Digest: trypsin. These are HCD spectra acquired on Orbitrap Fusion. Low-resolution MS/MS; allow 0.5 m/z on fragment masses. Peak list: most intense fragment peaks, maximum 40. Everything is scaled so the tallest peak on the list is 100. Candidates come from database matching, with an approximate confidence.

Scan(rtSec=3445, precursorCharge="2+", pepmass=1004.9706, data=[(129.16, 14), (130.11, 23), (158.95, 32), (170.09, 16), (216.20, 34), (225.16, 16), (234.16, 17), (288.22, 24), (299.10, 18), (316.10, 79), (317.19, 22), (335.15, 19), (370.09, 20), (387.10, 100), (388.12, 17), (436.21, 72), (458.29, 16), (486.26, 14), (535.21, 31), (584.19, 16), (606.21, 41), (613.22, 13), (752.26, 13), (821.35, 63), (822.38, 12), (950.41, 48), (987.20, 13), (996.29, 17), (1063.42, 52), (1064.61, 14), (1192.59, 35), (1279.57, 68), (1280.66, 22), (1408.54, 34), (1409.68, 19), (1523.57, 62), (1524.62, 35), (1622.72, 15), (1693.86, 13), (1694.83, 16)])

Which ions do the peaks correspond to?
y2 +SK 234.16 | y3 +T 335.15 | y4 +T 436.21 | y5 +V 535.21 | y6 +A 606.21 | y8 +SQ 821.35 | y9 +E 950.41 | y10 +L 1063.42 | y11 +E 1192.59 | y12 +S 1279.57 | y13 +E 1408.54 | y14 +D 1523.57 | y15 +V 1622.72 | y16 +A 1693.86 | b2 +WE 316.10 | b3 +A 387.10 | b4 +V 486.26 | y1-H2O 129.16 | y1-NH3 130.11 | b3-NH3 370.09 | b5-NH3 584.19 | a4 458.29 | b3 13C 388.12 | y8 13C 822.38 | y10 13C 1064.61 | y12 13C 1280.66 | y13 13C 1409.68 | y14 13C 1524.62 | y16 13C 1694.83

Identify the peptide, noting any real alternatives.
WEAVDESELESQAVTTSK
Conf.: 0.99